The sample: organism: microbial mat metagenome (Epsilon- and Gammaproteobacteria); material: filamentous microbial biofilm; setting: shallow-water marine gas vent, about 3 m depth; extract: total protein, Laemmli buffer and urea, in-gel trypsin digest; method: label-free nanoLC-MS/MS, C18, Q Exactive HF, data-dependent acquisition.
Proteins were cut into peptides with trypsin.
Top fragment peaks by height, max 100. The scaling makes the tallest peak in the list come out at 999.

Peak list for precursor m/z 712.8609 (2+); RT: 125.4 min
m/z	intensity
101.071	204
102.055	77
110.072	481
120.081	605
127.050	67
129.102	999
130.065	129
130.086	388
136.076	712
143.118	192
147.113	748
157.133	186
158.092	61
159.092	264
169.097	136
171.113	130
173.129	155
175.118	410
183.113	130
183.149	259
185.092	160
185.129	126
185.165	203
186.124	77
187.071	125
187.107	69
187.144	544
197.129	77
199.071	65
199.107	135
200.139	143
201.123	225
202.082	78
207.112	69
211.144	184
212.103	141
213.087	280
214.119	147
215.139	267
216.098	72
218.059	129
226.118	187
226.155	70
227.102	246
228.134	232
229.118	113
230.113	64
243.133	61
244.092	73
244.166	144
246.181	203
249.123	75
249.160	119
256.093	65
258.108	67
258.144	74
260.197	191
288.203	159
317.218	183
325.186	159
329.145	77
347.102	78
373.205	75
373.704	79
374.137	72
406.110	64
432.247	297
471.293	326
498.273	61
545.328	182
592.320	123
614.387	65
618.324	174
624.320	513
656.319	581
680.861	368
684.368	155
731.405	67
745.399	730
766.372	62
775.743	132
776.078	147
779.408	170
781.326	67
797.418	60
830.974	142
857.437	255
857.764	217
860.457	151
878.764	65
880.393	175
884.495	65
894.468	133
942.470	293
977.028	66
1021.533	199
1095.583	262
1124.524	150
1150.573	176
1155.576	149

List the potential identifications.
LPEM(+15.99)M(+15.99)FVIDAVK (prob. 99%)

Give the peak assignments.
| m/z | ion |
|---|---|
| 102.055 | immonium E |
| 120.081 | immonium F |
| 129.102 | y1-H2O |
| 130.086 | y1-NH3 |
| 147.113 | y1 |
| 183.149 | a2 |
| 211.144 | b2 |
| 246.181 | y2 |
| 317.218 | y3 |
| 374.137 | int(PEM(+15.99)) |
| 432.247 | y4 |
| 545.328 | y5 |
| 624.320 | y11-CH4SO^2 |
| 656.319 | y11^2 |
| 680.861 | prec-CH4SO^2 |
| 781.326 | b6 |
| 880.393 | b7 |
| 1021.533 | y9-CH4SO |
| 1150.573 | y10-CH4SO |

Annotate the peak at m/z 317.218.
m/z 317.218 represents y3, namely the last 3 residues (AVK), charge 1+.